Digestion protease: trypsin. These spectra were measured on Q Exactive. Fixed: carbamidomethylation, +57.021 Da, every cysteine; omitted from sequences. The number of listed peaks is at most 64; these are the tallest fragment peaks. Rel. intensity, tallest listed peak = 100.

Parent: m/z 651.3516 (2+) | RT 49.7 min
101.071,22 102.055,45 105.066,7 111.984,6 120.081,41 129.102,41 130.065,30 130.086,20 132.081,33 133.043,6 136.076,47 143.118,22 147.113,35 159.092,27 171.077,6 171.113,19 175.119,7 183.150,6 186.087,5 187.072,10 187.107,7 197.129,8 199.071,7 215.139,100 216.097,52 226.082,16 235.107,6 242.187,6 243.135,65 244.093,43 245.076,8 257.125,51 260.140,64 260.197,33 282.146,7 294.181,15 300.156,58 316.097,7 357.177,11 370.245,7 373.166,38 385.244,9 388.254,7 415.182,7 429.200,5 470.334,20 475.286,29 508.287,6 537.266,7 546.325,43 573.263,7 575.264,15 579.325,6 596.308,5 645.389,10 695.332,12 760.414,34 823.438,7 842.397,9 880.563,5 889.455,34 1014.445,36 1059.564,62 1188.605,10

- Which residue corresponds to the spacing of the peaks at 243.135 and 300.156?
  The spacing comes out at 57.021. That corresponds to glycine (G), residue mass 57.021.

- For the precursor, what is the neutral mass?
  The calculation (m/z − 1.00728) × 2 returns 1300.689 Da.

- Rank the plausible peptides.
  IEGLEDVASQLK
Confidence: confident, 99%

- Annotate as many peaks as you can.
  * 101.071 = Imm-Q
* 102.055 = Imm-E
* 129.102 = y1-H2O
* 130.086 = y1-NH3
* 147.113 = y1
* 215.139 = a2
* 242.187 = y2-H2O
* 243.135 = b2
* 260.197 = y2
* 282.146 = b3-H2O
* 300.156 = b3
* 370.245 = y3-H2O
* 388.254 = y3
* 415.182 = int. GLED
* 429.200 = int. EGLE
* 475.286 = y4
* 546.325 = y5
* 645.389 = y6
* 760.414 = y7
* 889.455 = y8
* 1059.564 = y10
* 1188.605 = y11
Probable second peptide in the scan: TWGDFSANEFK (2+), giving y2 294.181, y4 537.266, y6 695.332, y7 842.397, y9 1014.445